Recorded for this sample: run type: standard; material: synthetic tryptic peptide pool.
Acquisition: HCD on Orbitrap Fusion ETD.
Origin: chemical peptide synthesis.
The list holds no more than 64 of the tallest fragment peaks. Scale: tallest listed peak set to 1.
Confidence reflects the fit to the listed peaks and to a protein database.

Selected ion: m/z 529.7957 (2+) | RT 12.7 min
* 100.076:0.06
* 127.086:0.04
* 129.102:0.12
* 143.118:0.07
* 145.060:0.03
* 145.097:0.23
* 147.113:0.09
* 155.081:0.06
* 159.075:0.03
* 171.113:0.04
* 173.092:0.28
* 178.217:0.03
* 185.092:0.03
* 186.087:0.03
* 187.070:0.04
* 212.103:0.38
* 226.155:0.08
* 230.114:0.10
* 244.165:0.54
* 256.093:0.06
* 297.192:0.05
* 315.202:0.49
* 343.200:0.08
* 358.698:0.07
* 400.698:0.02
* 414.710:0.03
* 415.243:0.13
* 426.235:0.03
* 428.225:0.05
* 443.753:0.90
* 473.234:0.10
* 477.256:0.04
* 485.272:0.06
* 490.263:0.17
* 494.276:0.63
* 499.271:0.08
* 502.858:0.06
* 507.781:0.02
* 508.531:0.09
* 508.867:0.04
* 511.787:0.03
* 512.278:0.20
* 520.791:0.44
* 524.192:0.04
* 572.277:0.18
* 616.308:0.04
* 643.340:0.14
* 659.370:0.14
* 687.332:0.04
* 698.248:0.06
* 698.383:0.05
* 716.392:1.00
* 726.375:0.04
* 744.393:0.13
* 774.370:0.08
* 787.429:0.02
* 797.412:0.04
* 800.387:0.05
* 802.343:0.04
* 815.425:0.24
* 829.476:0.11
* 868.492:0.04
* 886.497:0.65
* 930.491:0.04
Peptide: ATGLGSKEAPK (confident)
Molecular formula: C45H79N13O16
Theoretical neutral mass: 1057.5768 Da
Precursor error: +0.1 ppm
Explained intensity: 79%
Observed mass: 1057.577 Da
Peak annotations:
* 100.076:0.06 (n/a)
* 127.086:0.04 (n/a)
* 129.102:0.12 (y1-H2O)
* 143.118:0.07 (internal GL-CO)
* 145.060:0.03 (internal GS)
* 145.097:0.23 (a2)
* 147.113:0.09 (y1)
* 155.081:0.06 (b2-H2O)
* 159.075:0.03 (internal TG)
* 171.113:0.04 (internal GL)
* 173.092:0.28 (b2)
* 178.217:0.03 (n/a)
* 185.092:0.03 (n/a)
* 186.087:0.03 (n/a)
* 187.070:0.04 (n/a)
* 212.103:0.38 (b3-H2O)
* 226.155:0.08 (y2-H2O)
* 230.114:0.10 (b3)
* 244.165:0.54 (y2)
* 256.093:0.06 (n/a)
* 297.192:0.05 (y3-H2O)
* 315.202:0.49 (y3)
* 343.200:0.08 (b4)
* 358.698:0.07 (y7 2+)
* 400.698:0.02 (n/a)
* 414.710:0.03 (n/a)
* 415.243:0.13 (y8 2+)
* 426.235:0.03 (y4-H2O)
* 428.225:0.05 (n/a)
* 443.753:0.90 (y9 2+)
* 473.234:0.10 (n/a)
* 477.256:0.04 (n/a)
* 485.272:0.06 (y10-H2O 2+)
* 490.263:0.17 (n/a)
* 494.276:0.63 (y10 2+)
* 499.271:0.08 (n/a)
* 502.858:0.06 (n/a)
* 507.781:0.02 (n/a)
* 508.531:0.09 (n/a)
* 508.867:0.04 (n/a)
* 511.787:0.03 (n/a)
* 512.278:0.20 (n/a)
* 520.791:0.44 (precursor-H2O 2+)
* 524.192:0.04 (n/a)
* 572.277:0.18 (n/a)
* 616.308:0.04 (n/a)
* 643.340:0.14 (n/a)
* 659.370:0.14 (y6)
* 687.332:0.04 (n/a)
* 698.248:0.06 (n/a)
* 698.383:0.05 (y7-H2O)
* 716.392:1.00 (y7)
* 726.375:0.04 (b8-H2O)
* 744.393:0.13 (b8)
* 774.370:0.08 (n/a)
* 787.429:0.02 (a9)
* 797.412:0.04 (b9-H2O)
* 800.387:0.05 (n/a)
* 802.343:0.04 (n/a)
* 815.425:0.24 (b9)
* 829.476:0.11 (y8)
* 868.492:0.04 (y9-H2O)
* 886.497:0.65 (y9)
* 930.491:0.04 (n/a)